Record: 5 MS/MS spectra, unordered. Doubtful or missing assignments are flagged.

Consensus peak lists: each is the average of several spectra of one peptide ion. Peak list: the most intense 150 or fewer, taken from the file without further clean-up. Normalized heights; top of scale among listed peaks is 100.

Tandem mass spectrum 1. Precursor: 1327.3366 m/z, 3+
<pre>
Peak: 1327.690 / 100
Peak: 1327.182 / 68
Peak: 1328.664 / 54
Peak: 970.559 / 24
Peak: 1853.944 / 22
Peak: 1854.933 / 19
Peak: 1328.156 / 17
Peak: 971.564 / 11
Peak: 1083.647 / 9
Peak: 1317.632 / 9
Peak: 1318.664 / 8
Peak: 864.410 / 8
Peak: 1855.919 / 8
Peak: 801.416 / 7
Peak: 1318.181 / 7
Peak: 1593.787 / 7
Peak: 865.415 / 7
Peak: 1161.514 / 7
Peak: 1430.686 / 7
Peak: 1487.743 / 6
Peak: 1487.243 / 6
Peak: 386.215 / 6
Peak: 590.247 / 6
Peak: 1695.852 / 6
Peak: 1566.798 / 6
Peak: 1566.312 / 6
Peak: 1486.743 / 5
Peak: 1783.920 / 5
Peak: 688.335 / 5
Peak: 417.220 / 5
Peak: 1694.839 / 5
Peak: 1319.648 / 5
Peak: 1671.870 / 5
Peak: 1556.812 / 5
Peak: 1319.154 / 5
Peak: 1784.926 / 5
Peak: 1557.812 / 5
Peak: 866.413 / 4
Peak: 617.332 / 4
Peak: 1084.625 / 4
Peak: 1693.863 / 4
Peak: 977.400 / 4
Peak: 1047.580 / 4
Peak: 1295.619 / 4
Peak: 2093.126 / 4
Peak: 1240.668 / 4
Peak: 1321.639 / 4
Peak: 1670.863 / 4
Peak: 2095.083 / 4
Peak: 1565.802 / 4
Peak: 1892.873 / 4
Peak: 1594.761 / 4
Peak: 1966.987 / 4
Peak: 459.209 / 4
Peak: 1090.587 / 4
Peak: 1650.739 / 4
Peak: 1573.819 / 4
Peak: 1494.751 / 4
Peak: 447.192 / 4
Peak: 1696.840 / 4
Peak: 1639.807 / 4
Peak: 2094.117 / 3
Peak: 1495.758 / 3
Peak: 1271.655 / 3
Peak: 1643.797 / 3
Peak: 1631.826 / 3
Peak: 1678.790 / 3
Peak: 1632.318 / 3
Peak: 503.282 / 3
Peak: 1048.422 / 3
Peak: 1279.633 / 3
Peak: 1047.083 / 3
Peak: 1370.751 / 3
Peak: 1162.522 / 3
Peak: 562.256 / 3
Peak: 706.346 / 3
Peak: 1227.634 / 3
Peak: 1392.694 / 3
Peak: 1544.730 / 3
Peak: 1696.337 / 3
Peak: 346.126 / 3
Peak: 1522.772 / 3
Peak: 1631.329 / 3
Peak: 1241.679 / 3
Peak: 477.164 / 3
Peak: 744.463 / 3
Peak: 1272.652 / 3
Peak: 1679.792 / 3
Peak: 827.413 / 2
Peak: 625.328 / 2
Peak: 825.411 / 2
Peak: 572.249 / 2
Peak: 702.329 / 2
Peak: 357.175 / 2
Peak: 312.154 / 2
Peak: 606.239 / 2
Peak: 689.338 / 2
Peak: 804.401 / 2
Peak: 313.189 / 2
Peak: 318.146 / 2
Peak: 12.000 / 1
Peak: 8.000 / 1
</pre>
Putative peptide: ITDEM[+15.9949]LMSASETLAQYSPLVLNGEGMVLPELKDIQK (prob. 0.50) or ITDEMLM[+15.9949]SASETLAQYSPLVLNGEGMVLPELKDIQK (prob. 0.40)
Same sequence; the site is what is uncertain.
Protein match: NAD-dependent malic enzyme (maeA, P26616)
Assignments, assuming the first: 312.154 [b3-H2O], 313.189 [internal-LAQ], 346.126 [internal-TDE], 357.175 [internal-DIQ], 459.209 [b4], 503.282 [y4], 606.239 [b5], 744.463 [y6], 827.413 [y15-NH3^2], 970.559 [y8], 971.564 [y8 iso1], 1047.083 [y19^2], 1047.580 [y19^2 iso1], 1083.647 [y9], 1090.587 [y20^2], 1227.634 [y22-NH3^2], 1271.655 [y23^2], 1321.639 [prec-NH3^3], 1370.751 [y12], 1486.743 [y27^2], 1487.243 [y27^2 iso1], 1487.743 [y27^2 iso2], 1556.812 [y14], 1557.812 [y14 iso1], 1565.802 [y29^2], 1566.312 [y29^2 iso1], 1566.798 [y29^2 iso2], 1631.329 [y30^2], 1631.826 [y30^2 iso1], 1632.318 [y30^2 iso2], 1670.863 [y15], 1671.870 [y15 iso1], 1783.920 [y16], 1784.926 [y16 iso1], 2093.126 [y19], 2094.117 [y19 iso1]

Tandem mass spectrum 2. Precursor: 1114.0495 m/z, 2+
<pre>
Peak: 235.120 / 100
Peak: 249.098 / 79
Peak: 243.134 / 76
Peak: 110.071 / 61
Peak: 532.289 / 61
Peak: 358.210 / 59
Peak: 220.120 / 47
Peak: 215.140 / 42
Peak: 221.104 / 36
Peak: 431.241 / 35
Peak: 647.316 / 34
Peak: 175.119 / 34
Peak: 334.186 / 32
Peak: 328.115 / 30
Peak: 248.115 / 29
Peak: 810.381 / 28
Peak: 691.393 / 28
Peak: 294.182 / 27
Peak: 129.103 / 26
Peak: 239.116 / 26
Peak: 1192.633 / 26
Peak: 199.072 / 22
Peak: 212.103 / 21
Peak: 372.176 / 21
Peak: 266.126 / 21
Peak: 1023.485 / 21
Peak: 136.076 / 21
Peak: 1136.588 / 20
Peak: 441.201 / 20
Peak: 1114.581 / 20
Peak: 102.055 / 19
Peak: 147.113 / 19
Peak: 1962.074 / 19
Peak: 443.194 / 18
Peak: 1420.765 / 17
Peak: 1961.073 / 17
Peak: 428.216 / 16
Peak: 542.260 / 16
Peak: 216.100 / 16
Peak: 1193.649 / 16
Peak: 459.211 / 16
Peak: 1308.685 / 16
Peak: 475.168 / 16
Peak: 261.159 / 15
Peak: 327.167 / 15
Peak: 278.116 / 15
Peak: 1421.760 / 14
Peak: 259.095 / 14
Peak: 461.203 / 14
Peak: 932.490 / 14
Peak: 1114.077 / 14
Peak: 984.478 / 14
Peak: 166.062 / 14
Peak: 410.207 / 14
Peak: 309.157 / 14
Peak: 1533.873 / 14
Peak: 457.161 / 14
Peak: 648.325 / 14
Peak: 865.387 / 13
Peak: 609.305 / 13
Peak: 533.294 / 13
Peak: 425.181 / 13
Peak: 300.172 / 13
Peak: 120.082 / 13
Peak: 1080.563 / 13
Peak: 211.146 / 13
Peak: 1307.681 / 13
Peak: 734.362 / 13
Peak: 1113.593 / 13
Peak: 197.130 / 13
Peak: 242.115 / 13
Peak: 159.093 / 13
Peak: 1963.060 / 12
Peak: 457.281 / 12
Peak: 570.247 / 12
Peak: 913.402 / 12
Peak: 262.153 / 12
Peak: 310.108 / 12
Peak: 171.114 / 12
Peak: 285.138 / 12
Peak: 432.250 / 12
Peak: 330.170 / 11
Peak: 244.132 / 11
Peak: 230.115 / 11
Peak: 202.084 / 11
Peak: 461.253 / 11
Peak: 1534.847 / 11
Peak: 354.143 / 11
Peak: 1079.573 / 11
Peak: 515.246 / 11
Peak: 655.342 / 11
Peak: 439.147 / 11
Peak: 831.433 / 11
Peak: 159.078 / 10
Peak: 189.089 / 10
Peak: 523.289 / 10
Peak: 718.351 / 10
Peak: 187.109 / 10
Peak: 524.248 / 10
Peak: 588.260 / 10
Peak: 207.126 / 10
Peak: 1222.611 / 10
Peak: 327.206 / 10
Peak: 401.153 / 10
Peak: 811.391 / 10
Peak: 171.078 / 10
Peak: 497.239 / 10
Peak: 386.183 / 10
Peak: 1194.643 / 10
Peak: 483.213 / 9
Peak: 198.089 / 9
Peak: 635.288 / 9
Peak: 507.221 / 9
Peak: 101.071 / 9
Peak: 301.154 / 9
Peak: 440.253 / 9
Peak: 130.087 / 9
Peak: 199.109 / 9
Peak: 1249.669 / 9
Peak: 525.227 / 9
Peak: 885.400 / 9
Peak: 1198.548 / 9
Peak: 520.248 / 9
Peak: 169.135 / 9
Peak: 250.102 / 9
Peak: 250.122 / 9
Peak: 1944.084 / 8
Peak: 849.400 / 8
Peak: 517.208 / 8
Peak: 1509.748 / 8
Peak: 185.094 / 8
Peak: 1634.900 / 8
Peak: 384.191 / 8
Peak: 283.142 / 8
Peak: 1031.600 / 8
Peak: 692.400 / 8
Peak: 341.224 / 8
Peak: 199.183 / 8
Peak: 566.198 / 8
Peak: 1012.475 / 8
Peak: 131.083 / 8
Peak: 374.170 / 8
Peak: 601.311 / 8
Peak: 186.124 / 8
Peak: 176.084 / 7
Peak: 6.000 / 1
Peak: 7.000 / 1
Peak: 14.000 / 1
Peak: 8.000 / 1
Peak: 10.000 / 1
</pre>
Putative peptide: IEESEINYLLNVYN[+0.9840]THFK (prob. 0.99)
Modified residues: deamidation on N14
Protein match: Aerobic glycerol-3-phosphate dehydrogenase (glpD, P13035)
Assignments: 102.055 [imm(E)], 110.071 [imm(H)], 120.082 [imm(F)], 129.103 [y1-H2O], 130.087 [y1-NH3], 136.076 [imm(Y)], 147.113 [y1], 215.140 [a2], 243.134 [b2], 294.182 [y2], 327.206 [internal-LNV], 330.170 [internal-SEI], 341.224 [internal-LLN], 354.143 [internal-N[+0.9840]TH], 372.176 [b3], 386.183 [internal-THF], 431.241 [y3], 432.250 [y3 iso1], 441.201 [b4-H2O], 459.211 [b4], 475.168 [internal-EESE], 517.208 [internal-YN[+0.9840]TH], 520.248 [internal-EINY], 532.289 [y4], 533.294 [y4 iso1], 570.247 [b5-H2O], 588.260 [b5], 647.316 [y5], 648.325 [y5 iso1], 810.381 [y6], 811.391 [y6 iso1], 984.478 [y16-NH3^2], 1023.485 [y8], 1136.588 [y9], 1249.669 [y10], 1509.748 [y12-NH3]

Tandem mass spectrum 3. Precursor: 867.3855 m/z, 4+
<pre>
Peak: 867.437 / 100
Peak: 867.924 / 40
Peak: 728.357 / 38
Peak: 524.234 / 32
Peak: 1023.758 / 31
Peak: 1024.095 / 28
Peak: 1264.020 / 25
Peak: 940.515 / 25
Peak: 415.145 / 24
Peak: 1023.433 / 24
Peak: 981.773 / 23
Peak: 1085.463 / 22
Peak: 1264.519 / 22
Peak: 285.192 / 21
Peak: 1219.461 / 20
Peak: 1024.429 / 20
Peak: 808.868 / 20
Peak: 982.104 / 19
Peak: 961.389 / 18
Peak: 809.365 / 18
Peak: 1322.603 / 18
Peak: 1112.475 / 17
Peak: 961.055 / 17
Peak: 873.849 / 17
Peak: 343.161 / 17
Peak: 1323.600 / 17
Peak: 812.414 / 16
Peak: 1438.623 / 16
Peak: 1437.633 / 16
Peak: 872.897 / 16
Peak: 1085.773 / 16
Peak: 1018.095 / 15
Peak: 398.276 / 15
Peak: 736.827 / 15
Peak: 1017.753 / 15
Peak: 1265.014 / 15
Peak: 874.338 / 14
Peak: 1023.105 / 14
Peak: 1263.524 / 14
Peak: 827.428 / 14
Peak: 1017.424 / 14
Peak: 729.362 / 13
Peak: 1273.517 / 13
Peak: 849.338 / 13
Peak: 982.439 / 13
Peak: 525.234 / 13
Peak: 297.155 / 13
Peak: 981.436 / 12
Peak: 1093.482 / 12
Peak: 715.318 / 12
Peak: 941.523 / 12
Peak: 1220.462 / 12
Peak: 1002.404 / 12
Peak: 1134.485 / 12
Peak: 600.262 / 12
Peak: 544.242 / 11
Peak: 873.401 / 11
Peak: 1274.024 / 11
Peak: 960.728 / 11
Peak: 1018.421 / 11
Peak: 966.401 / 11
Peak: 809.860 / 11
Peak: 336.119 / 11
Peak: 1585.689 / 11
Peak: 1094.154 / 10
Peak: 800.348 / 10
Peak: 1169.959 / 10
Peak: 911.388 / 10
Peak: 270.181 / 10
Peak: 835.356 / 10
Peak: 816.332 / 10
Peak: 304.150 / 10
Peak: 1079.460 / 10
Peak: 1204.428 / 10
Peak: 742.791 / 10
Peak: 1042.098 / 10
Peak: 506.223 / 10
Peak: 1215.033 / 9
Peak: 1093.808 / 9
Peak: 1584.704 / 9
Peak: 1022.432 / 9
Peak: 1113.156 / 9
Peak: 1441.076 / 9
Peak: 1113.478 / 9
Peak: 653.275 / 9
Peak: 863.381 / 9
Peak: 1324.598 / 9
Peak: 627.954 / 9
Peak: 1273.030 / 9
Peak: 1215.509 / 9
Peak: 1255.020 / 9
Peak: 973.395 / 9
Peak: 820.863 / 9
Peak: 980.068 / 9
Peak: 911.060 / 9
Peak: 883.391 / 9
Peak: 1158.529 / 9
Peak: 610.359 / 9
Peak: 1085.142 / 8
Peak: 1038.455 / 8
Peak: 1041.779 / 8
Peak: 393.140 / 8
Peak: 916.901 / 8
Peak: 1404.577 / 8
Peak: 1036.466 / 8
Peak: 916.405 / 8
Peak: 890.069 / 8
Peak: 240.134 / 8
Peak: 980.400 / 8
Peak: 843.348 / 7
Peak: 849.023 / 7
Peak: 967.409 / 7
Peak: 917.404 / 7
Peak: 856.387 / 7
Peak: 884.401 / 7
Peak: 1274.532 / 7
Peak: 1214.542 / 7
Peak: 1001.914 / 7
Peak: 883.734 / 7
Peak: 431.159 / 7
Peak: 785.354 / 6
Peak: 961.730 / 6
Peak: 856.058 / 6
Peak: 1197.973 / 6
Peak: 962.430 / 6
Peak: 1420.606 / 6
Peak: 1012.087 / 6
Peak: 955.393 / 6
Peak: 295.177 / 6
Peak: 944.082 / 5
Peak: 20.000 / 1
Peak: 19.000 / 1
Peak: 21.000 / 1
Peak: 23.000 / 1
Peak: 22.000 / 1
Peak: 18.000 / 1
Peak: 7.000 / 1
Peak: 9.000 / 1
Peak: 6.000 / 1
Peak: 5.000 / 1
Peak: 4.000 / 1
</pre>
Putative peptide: IVGKPDSDKPSMDMDQHFN[+0.9840]GIN[+0.9840]HTFEYGDGI (prob. 0.99)
Modified residues: deamidation on N19 and deamidation on N22
Protein match: Serine acetyltransferase (cysE, P0A9D4)
Assignments: 270.181 [b3], 285.192 [internal-VGK], 304.150 [y3], 336.119 [internal-YGD], 343.161 [y4-H2O], 393.140 [internal-YGDG], 398.276 [b4], 415.145 [internal-PDSD], 431.159 [internal-PSMD], 506.223 [y5-H2O], 524.234 [y5], 525.234 [y5 iso1], 610.359 [b6], 627.954 [b17^3], 653.275 [y6], 715.318 [b19^3], 800.348 [y7], 808.868 [b15^2], 809.365 [b15^2 iso1], 809.860 [b15^2 iso2], 812.414 [b8], 856.058 [b23^3], 856.387 [b23^3 iso1], 872.897 [b16^2], 873.401 [b16^2 iso1], 883.391 [y8-H2O], 884.401 [y8-H2O iso1], 940.515 [b9], 941.523 [b9 iso1], 1038.455 [y9], 1085.463 [y29^3], 1093.482 [b29^3], 1093.808 [b29^3 iso1], 1094.154 [b29^3 iso2], 1112.475 [b30^3], 1215.509 [y21^2], 1255.020 [y22-H2O^2], 1264.020 [y22^2], 1264.519 [y22^2 iso1], 1265.014 [y22^2 iso2], 1420.606 [y13-H2O], 1438.623 [y13], 1585.689 [y14]

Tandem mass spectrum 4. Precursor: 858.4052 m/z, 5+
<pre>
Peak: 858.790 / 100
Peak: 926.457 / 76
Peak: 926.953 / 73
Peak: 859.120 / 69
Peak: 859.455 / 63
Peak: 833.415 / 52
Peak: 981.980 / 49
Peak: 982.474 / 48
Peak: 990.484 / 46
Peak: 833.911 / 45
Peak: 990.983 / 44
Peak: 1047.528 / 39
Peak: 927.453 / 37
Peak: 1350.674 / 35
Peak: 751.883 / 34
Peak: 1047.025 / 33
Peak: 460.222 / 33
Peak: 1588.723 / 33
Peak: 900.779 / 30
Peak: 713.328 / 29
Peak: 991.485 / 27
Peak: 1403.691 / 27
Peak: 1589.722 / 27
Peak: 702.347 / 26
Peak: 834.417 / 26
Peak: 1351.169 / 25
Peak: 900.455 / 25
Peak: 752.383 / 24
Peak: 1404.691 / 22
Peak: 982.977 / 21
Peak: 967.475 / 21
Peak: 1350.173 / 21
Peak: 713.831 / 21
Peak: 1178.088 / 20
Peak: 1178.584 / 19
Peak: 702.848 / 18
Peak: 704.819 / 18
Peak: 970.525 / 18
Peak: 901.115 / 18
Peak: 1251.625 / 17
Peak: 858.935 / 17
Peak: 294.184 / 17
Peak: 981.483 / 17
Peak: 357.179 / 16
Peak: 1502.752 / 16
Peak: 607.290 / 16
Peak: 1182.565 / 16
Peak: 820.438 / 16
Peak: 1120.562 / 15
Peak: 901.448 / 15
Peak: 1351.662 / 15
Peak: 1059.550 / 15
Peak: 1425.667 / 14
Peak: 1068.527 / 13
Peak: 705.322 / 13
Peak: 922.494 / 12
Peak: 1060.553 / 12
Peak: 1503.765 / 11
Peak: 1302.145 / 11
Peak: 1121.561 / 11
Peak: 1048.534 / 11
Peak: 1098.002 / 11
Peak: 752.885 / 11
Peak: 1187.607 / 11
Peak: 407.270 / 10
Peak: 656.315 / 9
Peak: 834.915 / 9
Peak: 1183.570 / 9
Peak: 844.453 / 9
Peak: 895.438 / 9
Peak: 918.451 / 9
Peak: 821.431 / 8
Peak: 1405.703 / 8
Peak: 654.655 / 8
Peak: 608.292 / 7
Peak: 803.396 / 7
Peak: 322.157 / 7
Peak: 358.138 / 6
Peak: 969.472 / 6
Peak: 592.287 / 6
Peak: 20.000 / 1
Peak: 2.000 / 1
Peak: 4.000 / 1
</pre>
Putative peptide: INELAHAAM[+15.9949]TNQDYPTFN[+0.9840]FLQWYVSEQHEEEKLFK (prob. 0.99)
Modified residues: oxidation on M9 and deamidation on N18
Protein match: Bacterial non-heme ferritin (ftnA, P0A998)
Assignments: 294.184 [y2], 357.179 [b3], 358.138 [internal-NQD], 407.270 [y3], 702.347 [y11^2], 702.848 [y11^2 iso1], 704.819 [b13-NH3^2], 705.322 [b13-NH3^2 iso1], 713.328 [b13^2], 713.831 [b13^2 iso1], 751.883 [y12^2], 752.383 [y12^2 iso1], 752.885 [y12^2 iso2], 820.438 [b8], 821.431 [b8 iso1], 833.415 [y13^2], 833.911 [y13^2 iso1], 834.417 [y13^2 iso2], 834.915 [y13^2 iso3], 922.494 [y7], 926.457 [y14^2], 926.953 [y14^2 iso1], 927.453 [y14^2 iso2], 967.475 [b9], 981.483 [y15-H2O^2], 981.980 [y15-NH3^2], 982.474 [y15-NH3^2 iso1], 982.977 [y15-NH3^2 iso2], 990.484 [y15^2], 990.983 [y15^2 iso1], 991.485 [y15^2 iso2], 1047.025 [y16^2], 1047.528 [y16^2 iso1], 1059.550 [y8], 1060.553 [y8 iso1], 1068.527 [b10], 1120.562 [y17^2], 1178.088 [y18^2], 1178.584 [y18^2 iso1], 1182.565 [b11], 1183.570 [b11 iso1], 1187.607 [y9], 1251.625 [y19^2], 1302.145 [y20^2], 1403.691 [y11], 1404.691 [y11 iso1], 1405.703 [y11 iso2], 1425.667 [b13], 1502.752 [y12], 1503.765 [y12 iso1], 1588.723 [b14], 1589.722 [b14 iso1]

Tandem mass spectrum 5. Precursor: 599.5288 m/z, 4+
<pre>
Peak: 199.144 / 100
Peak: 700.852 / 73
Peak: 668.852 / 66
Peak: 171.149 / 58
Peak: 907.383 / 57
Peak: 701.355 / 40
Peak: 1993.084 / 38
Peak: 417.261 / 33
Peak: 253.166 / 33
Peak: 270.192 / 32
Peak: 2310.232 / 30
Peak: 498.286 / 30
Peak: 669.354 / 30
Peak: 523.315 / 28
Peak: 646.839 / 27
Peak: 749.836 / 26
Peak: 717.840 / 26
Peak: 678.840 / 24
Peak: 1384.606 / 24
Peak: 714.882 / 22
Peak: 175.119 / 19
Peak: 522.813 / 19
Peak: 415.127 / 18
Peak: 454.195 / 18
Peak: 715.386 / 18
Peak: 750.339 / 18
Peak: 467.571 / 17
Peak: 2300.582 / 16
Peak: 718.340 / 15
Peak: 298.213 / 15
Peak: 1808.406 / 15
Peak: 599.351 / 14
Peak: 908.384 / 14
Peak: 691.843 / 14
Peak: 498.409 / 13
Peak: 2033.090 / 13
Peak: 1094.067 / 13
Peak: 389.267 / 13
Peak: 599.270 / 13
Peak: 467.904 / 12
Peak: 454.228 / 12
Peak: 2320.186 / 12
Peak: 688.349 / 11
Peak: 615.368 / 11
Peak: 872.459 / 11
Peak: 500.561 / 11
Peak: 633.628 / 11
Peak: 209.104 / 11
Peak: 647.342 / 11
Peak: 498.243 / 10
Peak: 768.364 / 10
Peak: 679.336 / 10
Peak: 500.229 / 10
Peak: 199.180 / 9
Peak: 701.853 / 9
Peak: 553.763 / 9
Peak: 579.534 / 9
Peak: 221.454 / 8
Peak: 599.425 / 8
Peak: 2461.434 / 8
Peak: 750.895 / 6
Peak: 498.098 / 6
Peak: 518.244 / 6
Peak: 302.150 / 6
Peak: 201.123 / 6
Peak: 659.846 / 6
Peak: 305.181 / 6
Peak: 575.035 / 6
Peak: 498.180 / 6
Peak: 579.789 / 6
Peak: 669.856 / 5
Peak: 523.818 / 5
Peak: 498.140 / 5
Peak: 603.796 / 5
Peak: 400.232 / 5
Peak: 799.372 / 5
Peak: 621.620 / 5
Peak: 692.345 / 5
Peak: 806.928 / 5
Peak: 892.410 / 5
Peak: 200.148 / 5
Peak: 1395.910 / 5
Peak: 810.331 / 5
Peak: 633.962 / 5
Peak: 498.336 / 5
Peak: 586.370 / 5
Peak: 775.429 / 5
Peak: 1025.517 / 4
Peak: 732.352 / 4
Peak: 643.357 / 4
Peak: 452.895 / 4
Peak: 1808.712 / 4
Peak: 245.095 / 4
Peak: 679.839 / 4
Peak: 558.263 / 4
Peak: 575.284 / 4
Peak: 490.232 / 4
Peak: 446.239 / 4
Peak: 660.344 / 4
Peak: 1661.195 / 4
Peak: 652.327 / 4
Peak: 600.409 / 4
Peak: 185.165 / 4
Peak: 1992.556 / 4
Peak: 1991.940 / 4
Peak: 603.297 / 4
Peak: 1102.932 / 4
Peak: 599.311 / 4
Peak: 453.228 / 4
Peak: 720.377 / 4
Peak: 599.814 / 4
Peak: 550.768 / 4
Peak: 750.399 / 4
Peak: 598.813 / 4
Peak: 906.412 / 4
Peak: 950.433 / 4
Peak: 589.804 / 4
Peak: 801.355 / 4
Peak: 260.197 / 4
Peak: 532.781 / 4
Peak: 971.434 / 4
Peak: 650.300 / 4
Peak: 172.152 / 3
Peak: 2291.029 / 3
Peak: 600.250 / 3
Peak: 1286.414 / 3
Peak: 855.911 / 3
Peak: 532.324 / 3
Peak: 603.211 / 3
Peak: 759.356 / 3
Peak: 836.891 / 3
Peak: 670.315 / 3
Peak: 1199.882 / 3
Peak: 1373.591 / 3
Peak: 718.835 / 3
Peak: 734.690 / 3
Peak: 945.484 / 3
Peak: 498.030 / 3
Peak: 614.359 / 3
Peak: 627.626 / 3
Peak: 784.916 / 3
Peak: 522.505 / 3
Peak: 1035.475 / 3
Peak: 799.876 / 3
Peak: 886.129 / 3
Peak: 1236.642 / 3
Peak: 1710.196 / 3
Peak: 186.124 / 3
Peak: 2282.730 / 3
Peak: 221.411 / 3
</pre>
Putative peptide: IRFPEH[+79.9663]C[+57.0215]GIGIKPC[+57.0215]SEEGTK (prob. 0.99)
Modified residues: phosphorylation on H6, carbamidomethylation on C7 and carbamidomethylation on C14
Protein match: Isocitrate dehydrogenase [NADP] (icd, P08200)
Assignments: 209.104 [y4-NH3^2], 253.166 [b2-NH3], 270.192 [b2], 305.181 [y3], 389.267 [a3], 400.232 [b3-NH3], 417.261 [b3], 454.195 [y8^2], 518.244 [y9^2], 575.035 [prec-H3PO4^4], 575.284 [prec-H3PO4^4 iso1], 603.211 [internal-PC[+57.0215]SEE], 603.297 [y11^2], 603.796 [y11^2 iso1], 615.368 [a5], 643.357 [b5], 650.300 [y6], 688.349 [y13^2], 759.356 [y14-H2O^2], 768.364 [y14^2], 810.331 [y7], 907.383 [y8], 908.384 [y8 iso1], 1035.475 [y9]

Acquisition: The sample is from Escherichia coli. The method of fragmentation was HCD.